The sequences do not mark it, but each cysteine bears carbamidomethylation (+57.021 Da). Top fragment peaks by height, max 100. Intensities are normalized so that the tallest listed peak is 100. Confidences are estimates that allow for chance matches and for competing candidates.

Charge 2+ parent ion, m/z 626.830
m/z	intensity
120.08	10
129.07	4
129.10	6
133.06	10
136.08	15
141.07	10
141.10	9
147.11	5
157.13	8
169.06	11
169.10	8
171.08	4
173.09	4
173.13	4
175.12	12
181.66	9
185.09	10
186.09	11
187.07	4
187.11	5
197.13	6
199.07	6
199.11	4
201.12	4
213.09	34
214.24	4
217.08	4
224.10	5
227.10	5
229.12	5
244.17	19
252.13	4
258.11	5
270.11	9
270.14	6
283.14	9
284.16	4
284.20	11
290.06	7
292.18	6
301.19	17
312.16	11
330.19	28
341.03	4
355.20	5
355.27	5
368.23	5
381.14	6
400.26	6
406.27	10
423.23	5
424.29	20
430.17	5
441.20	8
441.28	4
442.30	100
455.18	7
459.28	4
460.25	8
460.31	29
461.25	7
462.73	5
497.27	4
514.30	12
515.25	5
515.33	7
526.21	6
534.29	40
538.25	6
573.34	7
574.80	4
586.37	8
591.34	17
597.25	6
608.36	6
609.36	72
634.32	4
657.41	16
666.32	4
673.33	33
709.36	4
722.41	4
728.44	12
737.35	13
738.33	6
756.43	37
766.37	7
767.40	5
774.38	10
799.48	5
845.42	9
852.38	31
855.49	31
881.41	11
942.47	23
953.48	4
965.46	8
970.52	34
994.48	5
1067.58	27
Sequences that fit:
1. ANPDVEINVGPK	0.99
Calculated monoisotopic mass: 1251.6459 Da
Share of listed intensity explained: 25%
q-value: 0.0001
Source protein: F420H(2)-dependent quinone reductase Rv1261c (Rv1261c, P9WP13)
Taxon: Mycobacterium tuberculosis
Precursor neutral mass: 1251.645 Da
Residues the ladder does not order: A1-N2, E6-I7
Identified fragments: 129.10 = y1-H2O, 147.11 = y1, 169.06 = b2-NH3, 186.09 = b2, 244.17 = y2, 283.14 = b3, 284.16 = y3-NH3, 301.19 = y3, 312.16 = int. PDV, 381.14 = b4-NH3, 400.26 = y4, 497.27 = y5-NH3, 514.30 = y5, 534.29 = y10^2, 756.43 = y7, 855.49 = y8, 970.52 = y9, 1067.58 = y10
Apparently also in the isolation window: YFPATPDSAAGR (2+, m/z 626.80): 175.12 = y1, 461.25 = y5, 673.33 = y7, 774.38 = y8, 845.42 = y9, 942.47 = y10

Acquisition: The sample originates from Mycobacterium tuberculosis H37Rv. enzyme=trypsin. The measurements were made on Orbitrap Eclipse.